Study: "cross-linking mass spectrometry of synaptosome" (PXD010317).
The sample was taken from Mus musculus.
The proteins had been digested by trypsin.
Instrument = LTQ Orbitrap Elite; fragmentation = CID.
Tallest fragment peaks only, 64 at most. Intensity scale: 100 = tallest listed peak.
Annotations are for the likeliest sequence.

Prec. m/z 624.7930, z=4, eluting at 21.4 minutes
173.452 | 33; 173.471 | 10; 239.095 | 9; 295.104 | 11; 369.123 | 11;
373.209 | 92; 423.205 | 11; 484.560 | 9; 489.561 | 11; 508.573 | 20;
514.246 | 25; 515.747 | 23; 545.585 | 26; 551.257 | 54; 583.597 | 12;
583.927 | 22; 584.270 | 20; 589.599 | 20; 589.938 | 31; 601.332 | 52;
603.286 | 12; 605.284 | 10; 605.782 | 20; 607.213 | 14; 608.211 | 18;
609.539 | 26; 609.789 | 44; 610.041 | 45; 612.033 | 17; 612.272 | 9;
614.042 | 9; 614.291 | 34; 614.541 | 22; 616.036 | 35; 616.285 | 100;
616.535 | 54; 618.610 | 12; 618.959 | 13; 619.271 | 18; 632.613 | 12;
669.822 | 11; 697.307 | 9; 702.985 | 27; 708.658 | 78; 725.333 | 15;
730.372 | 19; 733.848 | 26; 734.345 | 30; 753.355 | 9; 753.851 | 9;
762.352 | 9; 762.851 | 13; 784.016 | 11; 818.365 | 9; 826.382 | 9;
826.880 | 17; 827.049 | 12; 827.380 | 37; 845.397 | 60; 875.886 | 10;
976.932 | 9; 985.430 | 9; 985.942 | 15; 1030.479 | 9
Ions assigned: y3 +PEK 373.209 | y5 +GK(carb) 601.332 | y6 +E 730.372 | y7 +D 845.397 | y7^2 423.205 | y9 +GQ 1030.479 | y9^2 515.747 | b11^2 605.284 | b12^2 +E 669.822 | b13^2 +Q 733.848 | b13^3 489.561 | b14^2 +G 762.352 | b14^3 508.573 | b15^2 +Q 826.382 | b15^3 551.257 | b16^3 +D 589.599 | b17^3 +E 632.613 | b18^2 +G 976.932 | b19^3 +K(carb) 708.658 | b21^3 +PE 784.016 | y7-18 827.380 | b13-17^2 725.333 | b14-18^2 753.355 | b14-17^2 753.851 | b16^3 iso1 589.938 | b13^2 iso1 734.345 | b14^2 iso1 762.851 | b15^2 iso1 826.880
Assignment: QGKPEEEAKPDEQGQDEGK(carb)PEK (confidence 0.40)